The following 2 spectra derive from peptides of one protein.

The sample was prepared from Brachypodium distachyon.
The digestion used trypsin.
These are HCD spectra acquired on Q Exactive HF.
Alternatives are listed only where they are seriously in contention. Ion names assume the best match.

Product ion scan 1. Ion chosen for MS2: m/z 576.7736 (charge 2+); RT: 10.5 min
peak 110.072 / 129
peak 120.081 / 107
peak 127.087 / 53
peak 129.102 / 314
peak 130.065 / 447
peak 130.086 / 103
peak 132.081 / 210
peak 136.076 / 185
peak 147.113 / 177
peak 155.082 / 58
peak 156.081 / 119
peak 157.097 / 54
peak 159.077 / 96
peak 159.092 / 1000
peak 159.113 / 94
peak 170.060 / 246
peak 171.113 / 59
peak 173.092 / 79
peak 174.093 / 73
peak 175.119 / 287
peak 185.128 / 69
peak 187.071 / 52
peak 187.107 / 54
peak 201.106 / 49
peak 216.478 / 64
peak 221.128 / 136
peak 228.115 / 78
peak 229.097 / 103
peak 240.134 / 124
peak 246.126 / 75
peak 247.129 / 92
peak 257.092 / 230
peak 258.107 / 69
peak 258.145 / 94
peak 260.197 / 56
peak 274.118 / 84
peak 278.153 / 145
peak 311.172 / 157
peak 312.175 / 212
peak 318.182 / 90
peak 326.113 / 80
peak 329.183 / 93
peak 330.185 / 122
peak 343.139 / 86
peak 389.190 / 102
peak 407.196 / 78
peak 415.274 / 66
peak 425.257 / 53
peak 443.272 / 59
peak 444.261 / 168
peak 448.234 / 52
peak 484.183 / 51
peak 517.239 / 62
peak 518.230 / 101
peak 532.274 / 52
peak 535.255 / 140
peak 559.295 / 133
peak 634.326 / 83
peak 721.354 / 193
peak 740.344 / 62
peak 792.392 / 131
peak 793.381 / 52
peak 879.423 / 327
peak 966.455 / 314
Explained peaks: 147.113 (y1 +K), 278.153 (y2 +M), 407.196 (y3 +E), 535.255 (y4 +Q), 634.326 (y5 +V), 721.354 (y6 +S), 792.392 (y7 +A), 879.423 (y8 +S), 966.455 (y9 +S), 274.118 (b2 +WS), 129.102 (y1-H2O), 130.086 (y1-NH3), 389.190 (y3-H2O), 517.239 (y4-H2O), 518.230 (y4-NH3), 343.139 (b3-H2O), 246.126 (a2), 240.134 (internal-ASV-H2O), 258.145 (internal-ASV), 159.092 (imm(W))
ID: WSSASVQEMK
Probability: 99%

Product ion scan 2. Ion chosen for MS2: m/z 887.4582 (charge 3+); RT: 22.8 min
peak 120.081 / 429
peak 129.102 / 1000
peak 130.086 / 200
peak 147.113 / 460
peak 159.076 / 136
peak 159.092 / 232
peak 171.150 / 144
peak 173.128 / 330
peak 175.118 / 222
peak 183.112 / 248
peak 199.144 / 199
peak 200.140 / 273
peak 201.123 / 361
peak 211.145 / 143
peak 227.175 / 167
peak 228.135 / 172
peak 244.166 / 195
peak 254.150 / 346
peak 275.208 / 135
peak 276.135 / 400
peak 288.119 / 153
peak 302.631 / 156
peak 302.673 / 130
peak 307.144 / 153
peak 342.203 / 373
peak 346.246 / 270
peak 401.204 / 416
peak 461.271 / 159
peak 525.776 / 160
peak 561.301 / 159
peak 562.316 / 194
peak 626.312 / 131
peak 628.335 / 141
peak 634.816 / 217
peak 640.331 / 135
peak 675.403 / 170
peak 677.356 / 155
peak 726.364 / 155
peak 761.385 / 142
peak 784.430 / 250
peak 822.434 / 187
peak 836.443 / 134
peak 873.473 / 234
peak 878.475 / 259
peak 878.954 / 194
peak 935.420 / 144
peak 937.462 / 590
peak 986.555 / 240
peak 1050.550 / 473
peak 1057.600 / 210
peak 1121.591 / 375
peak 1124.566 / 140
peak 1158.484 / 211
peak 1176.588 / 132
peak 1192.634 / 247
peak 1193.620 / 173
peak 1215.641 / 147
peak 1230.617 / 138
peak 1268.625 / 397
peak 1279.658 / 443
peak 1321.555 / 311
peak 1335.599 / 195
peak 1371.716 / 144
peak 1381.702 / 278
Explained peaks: 147.113 (y1 +K), 275.208 (y2 +K), 346.246 (y3 +A), 461.271 (y4 +D), 562.316 (y5 +T), 675.403 (y6 +L), 822.434 (y7 +M(ox)), 937.462 (y8 +D), 1050.550 (y9 +L), 525.776 (y9++), 1121.591 (y10 +A), 561.301 (y10++), 1192.634 (y11 +A), 1279.658 (y12 +S), 640.331 (y12++), 1230.617 (y23++), 201.123 (b2 +LS), 401.204 (b4 +AE), 628.335 (b6 +IN), 784.430 (b7 +R), 1124.566 (b10 +PEN), 1268.625 (b12 +SG), 634.816 (b12++), 1381.702 (b13 +L), 129.102 (y1-H2O), 130.086 (y1-NH3), 873.473 (y8-CH4SO), 986.555 (y9-CH4SO), 183.112 (b2-H2O), 254.150 (b3-H2O), 626.312 (b12-NH3++), 726.364 (b14-NH3++), 761.385 (b15-H2O++), 173.128 (a2), 244.166 (a3), 159.076 (internal-SA), 200.140 (internal-AK), 228.135 (internal-IN), 288.119 (internal-SAE)
ID: LSAEINRPENSGLSAALDM(ox)LTDAKK
Probability: 99%

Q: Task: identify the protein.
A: Thylakoid lumenal 29 kDa protein, chloroplastic (LOC100831503, I1J1F2).

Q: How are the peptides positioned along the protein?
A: LSAEINRPENSGLSAALDMLTDAKK (159-183), WSSASVQEMK (264-273).

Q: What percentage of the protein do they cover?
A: The covered part amounts to 35 of 366 residues (10%).